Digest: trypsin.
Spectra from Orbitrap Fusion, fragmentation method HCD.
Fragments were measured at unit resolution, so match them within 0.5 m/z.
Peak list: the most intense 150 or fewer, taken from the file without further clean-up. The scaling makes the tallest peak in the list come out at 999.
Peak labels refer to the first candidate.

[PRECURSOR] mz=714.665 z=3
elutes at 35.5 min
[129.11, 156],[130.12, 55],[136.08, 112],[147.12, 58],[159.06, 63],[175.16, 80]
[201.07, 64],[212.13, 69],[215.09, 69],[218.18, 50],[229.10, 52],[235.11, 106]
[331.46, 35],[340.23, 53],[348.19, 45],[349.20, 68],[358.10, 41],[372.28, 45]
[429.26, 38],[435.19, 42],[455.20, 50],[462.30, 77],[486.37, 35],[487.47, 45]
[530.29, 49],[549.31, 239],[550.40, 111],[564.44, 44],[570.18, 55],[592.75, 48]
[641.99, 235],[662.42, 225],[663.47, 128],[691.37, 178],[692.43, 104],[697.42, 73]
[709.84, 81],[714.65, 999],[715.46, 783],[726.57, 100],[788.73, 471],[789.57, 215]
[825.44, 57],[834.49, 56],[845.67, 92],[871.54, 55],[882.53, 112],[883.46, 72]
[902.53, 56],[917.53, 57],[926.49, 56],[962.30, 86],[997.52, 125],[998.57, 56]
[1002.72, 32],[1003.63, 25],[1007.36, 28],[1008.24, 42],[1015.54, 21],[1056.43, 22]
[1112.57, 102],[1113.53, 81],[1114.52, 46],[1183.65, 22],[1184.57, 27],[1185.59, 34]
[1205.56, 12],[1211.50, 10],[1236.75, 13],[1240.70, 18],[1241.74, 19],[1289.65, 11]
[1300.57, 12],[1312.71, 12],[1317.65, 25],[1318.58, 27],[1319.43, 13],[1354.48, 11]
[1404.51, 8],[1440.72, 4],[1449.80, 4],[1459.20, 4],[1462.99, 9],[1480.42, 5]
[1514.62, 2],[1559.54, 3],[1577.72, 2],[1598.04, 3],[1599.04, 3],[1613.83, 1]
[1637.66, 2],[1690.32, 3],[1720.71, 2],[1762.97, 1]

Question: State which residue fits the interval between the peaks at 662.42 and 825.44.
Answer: Taking the difference yields 163.02, in agreement with tyrosine (Y), residue mass 163.06.

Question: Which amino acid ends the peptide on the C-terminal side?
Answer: R, that is, arginine.

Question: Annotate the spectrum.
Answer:
175.16 y1
349.20 y3
462.30 y4
549.31 y5
662.42 y6
825.44 y7
882.53 y8
997.52 y9
1112.57 y10
1240.70 y11
726.57 y13 2+
1007.36 y19 2+
159.06 b3 2+
691.37 b7
902.53 b9
1317.65 b13
212.13 b2-H2O
564.44 b11-H2O 2+
1300.57 b13-NH3
788.73 b15-H2O 2+ or b15-NH3 2+
136.08 immonium Y
550.40 y5 13C
663.47 y6 13C
692.43 b7 13C
883.46 y8 13C
1113.53 y10 13C

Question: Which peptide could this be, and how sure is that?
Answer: KTSMDGAPNQDDGYLSLSSR
Confidence: 99%
Alternative assignments: n/a

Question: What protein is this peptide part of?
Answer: Neuron navigator 2 (Nav2, V9GXT3), residues 1110 to 1129.

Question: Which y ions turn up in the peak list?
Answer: y1, y3, y4, y5, y6, y7, y8, y9, y10, y11, y13 and y19.

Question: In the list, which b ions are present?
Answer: b3, b7, b9 and b13.

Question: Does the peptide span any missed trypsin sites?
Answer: Yes, 1; the enzyme did not cut after K1.